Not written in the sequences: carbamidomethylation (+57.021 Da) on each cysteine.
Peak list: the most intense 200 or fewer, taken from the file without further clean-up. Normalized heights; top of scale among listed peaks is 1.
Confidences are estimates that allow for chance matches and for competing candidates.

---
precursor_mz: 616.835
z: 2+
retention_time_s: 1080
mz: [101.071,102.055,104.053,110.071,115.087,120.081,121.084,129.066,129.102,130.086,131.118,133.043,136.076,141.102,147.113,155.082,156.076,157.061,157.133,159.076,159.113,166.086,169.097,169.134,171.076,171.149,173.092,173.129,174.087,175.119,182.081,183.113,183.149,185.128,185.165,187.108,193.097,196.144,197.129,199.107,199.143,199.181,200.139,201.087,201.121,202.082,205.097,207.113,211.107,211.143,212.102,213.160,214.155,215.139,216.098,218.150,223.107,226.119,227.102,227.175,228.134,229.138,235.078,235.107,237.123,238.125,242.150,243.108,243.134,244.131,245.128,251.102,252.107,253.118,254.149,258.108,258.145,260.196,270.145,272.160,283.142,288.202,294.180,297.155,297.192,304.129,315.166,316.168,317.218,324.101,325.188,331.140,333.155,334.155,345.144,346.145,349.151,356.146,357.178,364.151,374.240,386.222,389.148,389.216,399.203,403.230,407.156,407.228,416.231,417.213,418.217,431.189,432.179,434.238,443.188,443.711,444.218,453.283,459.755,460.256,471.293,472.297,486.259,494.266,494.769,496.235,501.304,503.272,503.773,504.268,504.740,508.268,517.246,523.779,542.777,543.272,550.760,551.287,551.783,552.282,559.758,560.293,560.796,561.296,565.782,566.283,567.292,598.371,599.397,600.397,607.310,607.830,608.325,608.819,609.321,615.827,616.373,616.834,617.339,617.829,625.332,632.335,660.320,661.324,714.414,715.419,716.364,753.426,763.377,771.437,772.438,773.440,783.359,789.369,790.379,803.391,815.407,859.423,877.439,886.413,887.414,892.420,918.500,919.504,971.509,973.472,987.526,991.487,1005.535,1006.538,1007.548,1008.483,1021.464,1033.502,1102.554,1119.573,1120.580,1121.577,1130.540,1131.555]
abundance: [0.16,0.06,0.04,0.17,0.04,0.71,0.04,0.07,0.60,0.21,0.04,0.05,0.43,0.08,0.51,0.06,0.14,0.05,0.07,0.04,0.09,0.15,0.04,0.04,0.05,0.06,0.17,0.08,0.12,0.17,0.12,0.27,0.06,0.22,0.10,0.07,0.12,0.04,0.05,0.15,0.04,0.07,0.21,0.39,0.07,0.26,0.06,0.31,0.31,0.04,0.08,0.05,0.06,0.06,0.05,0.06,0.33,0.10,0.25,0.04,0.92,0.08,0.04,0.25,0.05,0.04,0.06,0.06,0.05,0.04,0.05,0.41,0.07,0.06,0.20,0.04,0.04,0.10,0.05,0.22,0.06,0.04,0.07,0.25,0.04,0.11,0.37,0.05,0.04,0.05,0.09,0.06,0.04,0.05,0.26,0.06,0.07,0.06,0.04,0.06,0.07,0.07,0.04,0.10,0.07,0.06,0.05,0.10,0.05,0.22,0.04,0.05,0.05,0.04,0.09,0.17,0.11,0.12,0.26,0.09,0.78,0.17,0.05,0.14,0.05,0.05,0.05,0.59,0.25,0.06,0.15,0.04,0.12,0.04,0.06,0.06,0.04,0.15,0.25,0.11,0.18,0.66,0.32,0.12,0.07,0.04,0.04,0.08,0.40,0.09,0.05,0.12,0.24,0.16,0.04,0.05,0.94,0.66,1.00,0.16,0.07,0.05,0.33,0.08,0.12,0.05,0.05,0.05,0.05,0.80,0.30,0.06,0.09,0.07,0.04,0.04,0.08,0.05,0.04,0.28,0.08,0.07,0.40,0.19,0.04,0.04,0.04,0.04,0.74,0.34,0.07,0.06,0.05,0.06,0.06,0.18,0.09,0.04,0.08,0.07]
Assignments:
- 617.34: precursor++ isotope
- 228.13: b2
- 771.44: y8
- 471.29: y5
- 1005.54: y10
- 120.08: Imm-F
- 560.29: y11++
- 616.83: precursor++
- 129.10: y1-H2O
- 503.27: y10++
- 147.11: y1
- 918.50: y9
- 315.17: b3
- 1006.54: y10 isotope
- 560.80: y11++ isotope
- 207.11: internal SF-CO
- 211.11: b2-NH3
- 772.44: y8 isotope
- 202.08: internal NS
- 459.76: y9++
- 235.11: internal SF
- 297.16: b3-H2O
- 551.78: y11-NH3++
- 503.77: y10++ isotope
- 608.33: precursor-NH3++
- 200.14: a2
- 130.09: y1-NH3
- 919.50: y9 isotope
- 1119.57: y11
- 472.30: y5 isotope
- 551.29: y11-H2O++
- 494.27: y10-H2O++
- 561.30: y11++ 2nd isotope
- 607.83: precursor-H2O++
- 714.41: y7
- 174.09: internal NS-CO
- 552.28: y11-NH3++ isotope
- 260.20: y2
- 325.19: internal PGGL
- 1120.58: y11 isotope
- 460.26: y9++ isotope
- 229.14: b2 isotope
- 212.10: internal PGG
- 374.24: y4
- 349.15: internal NSF
- 386.22: y8++
- 1007.55: y10 2nd isotope
- 155.08: internal PG
- 331.14: internal NSF-H2O
- 1102.55: y11-NH3
- 773.44: y8 2nd isotope
- 205.10: internal FG
- 407.16: internal SFGD
- 494.77: y10-H2O++ isotope
- 753.43: y8-H2O
- 859.42: b8
- 316.17: b3 isotope
- 715.42: y7 isotope
- 987.53: y10-H2O
- 121.08: Imm-F isotope
- 1121.58: y11 2nd isotope
- 973.47: b10
- 317.22: y3
- 244.13: internal DK
Ranked matches:
#1 INSFGDKPGGLK 99%
Theoretical neutral mass: 1231.6561 Da
Backbone bonds with an ion: 10 of 11
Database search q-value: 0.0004
Precursor neutral mass: 1231.655 Da
Residues the ladder does not order: D6-K7

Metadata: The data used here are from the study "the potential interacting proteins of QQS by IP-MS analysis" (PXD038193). Material from Arabidopsis thaliana was analysed. Recorded for this sample: material: anthers; time: flower stage 12-15; genotype: QQS overexpression (35S:QQS-GFP); extract: anti-GFP immunoprecipitation. Protease: trypsin. Instrument: LTQ, HCD.